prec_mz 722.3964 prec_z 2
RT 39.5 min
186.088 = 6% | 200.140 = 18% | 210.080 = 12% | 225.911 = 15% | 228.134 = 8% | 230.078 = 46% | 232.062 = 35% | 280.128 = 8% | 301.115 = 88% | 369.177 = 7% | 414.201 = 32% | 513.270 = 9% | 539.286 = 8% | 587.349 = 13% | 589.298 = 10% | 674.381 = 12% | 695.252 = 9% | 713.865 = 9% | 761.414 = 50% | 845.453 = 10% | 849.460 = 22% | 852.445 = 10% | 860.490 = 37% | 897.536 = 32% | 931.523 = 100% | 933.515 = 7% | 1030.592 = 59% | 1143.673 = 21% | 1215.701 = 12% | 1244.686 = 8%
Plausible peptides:
  NDALVAVSSGLLER: very strong, 99%
Mods: none
Elemental formula: C61H106N18O22
Theoretical neutral mass: 1442.7729 Da
Precursor mass error: +3.7 ppm
Explained intensity: 66%
Residues the ladder does not order: N1-D2, G10-R14
Fragment annotation:
186.088 = 6% n/a | 200.140 = 18% n/a | 210.080 = 12% n/a | 225.911 = 15% n/a | 228.134 = 8% n/a | 230.078 = 46% b2 | 232.062 = 35% n/a | 280.128 = 8% n/a | 301.115 = 88% b3 | 369.177 = 7% n/a | 414.201 = 32% b4 | 513.270 = 9% b5 | 539.286 = 8% n/a | 587.349 = 13% y5 | 589.298 = 10% n/a | 674.381 = 12% y6 | 695.252 = 9% n/a | 713.865 = 9% n/a | 761.414 = 50% y7 | 845.453 = 10% n/a | 849.460 = 22% n/a | 852.445 = 10% n/a | 860.490 = 37% y8 | 897.536 = 32% n/a | 931.523 = 100% y9 | 933.515 = 7% n/a | 1030.592 = 59% y10 | 1143.673 = 21% y11 | 1215.701 = 12% n/a | 1244.686 = 8% n/a

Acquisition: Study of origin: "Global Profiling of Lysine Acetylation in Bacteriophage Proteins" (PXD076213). Cleaved with trypsin. The instrument was Q Exactive HF, and the fragmentation method was HCD.